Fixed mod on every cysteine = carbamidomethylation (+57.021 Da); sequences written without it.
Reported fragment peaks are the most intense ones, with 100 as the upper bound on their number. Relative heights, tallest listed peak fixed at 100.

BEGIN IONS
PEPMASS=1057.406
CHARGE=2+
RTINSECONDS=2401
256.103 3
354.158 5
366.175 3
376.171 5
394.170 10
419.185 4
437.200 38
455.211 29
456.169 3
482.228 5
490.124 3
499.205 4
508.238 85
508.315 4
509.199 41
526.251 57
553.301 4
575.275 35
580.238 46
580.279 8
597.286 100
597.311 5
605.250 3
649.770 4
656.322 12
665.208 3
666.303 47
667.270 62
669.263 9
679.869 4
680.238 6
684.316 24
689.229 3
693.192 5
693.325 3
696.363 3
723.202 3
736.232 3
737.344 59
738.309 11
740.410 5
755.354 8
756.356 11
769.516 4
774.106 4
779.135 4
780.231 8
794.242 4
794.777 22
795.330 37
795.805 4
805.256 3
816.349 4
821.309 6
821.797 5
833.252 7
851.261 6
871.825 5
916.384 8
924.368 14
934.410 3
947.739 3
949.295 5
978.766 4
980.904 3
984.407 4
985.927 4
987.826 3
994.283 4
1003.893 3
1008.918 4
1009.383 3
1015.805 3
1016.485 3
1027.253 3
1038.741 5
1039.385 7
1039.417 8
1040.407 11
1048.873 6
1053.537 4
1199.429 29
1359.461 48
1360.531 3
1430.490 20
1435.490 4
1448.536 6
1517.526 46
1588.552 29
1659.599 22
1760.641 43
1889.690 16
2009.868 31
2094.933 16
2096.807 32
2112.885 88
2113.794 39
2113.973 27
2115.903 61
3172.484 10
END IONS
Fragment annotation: 394.170 is y3, 437.200 is b4-H2O, 455.211 is b4, 508.238 is b5-H2O, 509.199 is y4, 526.251 is b5, 580.238 is y5, 597.286 is b6, 656.322 is a7, 666.303 is b7-H2O, 667.270 is y6, 680.238 is y12 2+, 684.316 is b7, 737.344 is b8-H2O, 738.309 is y7, 755.354 is b8, 794.777 is y15 2+, 795.330 is y8, 821.309 is y16-H2O 2+, 821.797 is y16-NH3 2+, 871.825 is y17-H2O 2+, 924.368 is y9, 1039.385 is y10, 1199.429 is y11, 1359.461 is y12, 1430.490 is y13, 1517.526 is y14, 1588.552 is y15, 1659.599 is y16, 1760.641 is y17, 1889.690 is y18, 2113.794 is p
Candidate: [Gln->pyro-Glu]-QIETAASACCDEGASADCSK
Confidence: 99%
Calculated monoisotopic mass: 2112.8034 Da
Bonds covered: 16 of 19
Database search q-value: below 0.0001
Neutral mass: 2112.797 Da

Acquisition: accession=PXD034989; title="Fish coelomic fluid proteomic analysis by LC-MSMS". Digestion was done with trypsin. Mass spectrometer used: timsTOF Pro.